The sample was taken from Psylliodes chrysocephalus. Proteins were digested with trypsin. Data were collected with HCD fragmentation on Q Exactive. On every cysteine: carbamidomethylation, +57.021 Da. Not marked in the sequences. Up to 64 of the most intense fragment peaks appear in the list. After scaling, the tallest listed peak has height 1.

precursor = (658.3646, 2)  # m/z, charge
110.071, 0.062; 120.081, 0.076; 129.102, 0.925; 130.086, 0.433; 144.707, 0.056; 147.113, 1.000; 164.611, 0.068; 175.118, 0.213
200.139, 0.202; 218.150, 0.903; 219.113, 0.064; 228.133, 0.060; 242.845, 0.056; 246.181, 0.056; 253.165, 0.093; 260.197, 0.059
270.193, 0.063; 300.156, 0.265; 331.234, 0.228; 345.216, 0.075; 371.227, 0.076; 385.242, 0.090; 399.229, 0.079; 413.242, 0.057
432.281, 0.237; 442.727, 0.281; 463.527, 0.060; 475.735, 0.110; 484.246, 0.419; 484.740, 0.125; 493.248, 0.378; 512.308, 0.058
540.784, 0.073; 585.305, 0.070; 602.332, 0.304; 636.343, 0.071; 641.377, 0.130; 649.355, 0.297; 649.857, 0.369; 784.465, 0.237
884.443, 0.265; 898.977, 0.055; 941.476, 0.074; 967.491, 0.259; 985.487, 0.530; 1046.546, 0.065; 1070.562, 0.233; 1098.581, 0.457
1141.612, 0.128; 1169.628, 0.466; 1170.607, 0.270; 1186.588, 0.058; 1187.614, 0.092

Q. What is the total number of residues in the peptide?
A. The peptide is 11 residues long.

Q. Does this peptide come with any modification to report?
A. None.

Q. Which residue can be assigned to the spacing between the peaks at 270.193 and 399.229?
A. They sit 129.036 apart, and that matches glutamate (E) (residue mass 129.043).

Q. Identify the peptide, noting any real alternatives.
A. LREEINETLAK, 99%

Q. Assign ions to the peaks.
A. y1-H2O = 129.102, y1-NH3 = 130.086, y1 = 147.113, y2-H2O = 200.139, y2 = 218.150, internal IN = 228.133, b2-NH3 = 253.165, b2 = 270.193, y3 = 331.234, b3 = 399.229, y4 = 432.281, b7++ = 442.727, b8-H2O++ = 484.246, b8-NH3++ = 484.740, b8++ = 493.248, b9-H2O++ = 540.784, b10++ = 585.305, parent-H2O++ = 649.355, parent-NH3++ = 649.857, b7 = 884.443, b8-H2O = 967.491, b8 = 985.487, y9 = 1046.546, b9 = 1098.581, a10 = 1141.612, b10 = 1169.628